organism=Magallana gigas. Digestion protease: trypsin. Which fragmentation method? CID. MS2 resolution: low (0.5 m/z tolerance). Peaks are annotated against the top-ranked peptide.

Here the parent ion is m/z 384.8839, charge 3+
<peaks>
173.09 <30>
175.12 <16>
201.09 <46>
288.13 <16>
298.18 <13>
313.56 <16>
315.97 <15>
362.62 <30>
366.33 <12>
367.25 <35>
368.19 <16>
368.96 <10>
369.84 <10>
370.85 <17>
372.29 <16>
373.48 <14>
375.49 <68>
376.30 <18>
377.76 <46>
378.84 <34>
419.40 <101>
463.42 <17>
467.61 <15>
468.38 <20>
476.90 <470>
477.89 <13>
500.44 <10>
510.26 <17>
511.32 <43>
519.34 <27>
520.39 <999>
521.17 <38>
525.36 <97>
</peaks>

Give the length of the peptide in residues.
It contains 10 residues.

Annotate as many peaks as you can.
362.62 -> y6^2, 419.40 -> y7^2, 476.90 -> y8^2, 520.39 -> y9^2, 201.09 -> b2, 511.32 -> y9-18^2, 173.09 -> a2

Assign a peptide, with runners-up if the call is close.
ISDLGLHELR
Match confidence: 0.99

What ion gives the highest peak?
Ion: y9^2. m/z: 520.39. Corresponds to the last 9 residues (SDLGLHELR), charge 2+.

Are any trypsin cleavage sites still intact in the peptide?
Count: 0.

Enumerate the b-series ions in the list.
b2.

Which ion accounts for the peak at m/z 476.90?
The identity of the m/z 476.90 peak is y8^2: the last 8 residues (DLGLHELR), charge 2+.